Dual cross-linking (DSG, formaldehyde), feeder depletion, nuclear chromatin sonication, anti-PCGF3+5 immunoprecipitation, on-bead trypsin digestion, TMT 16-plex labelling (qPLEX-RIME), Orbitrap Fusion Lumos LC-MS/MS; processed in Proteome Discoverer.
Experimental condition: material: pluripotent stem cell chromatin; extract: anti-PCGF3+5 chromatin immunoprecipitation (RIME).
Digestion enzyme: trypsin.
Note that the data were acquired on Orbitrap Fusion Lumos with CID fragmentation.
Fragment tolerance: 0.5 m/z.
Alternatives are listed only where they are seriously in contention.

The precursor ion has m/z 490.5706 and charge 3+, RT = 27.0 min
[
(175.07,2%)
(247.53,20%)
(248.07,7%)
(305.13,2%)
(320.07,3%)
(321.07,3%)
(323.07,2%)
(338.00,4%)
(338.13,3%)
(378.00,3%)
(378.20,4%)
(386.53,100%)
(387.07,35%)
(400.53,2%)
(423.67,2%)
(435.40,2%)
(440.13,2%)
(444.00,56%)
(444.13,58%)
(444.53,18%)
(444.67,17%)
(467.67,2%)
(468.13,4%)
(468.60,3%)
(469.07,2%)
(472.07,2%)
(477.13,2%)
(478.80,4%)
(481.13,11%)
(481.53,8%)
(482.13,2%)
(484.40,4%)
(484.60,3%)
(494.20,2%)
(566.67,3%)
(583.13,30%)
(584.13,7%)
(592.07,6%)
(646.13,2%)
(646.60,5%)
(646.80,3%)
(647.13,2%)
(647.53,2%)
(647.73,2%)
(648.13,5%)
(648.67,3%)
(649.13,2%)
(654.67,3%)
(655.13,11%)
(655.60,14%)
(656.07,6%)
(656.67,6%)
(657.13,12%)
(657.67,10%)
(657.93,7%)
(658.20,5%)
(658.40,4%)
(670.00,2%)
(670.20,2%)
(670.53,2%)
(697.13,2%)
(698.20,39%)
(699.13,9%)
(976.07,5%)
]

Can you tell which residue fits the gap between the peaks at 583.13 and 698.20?
Spacing 115.07 -> aspartate (D), residue mass 115.03.

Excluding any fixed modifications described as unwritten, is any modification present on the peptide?
Yes, it bears a TMTpro tag on the N-terminus.

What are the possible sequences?
- [TMTpro]-YDDYDRYR (prob. 99%)

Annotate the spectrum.
mz,ion
386.53,y5++
444.13,y6++
698.20,b3+
583.13,b2+
247.53,y3++
699.13,b3+ M+1
584.13,b2+ M+1
648.13,b7++
338.00,y2+
468.13,b1+
566.67,b6++
320.07,y2-H2O+
477.13,y3-NH3+
494.20,y3+
440.13,a1+
670.20,a3+
305.13,y4++
175.07,y1+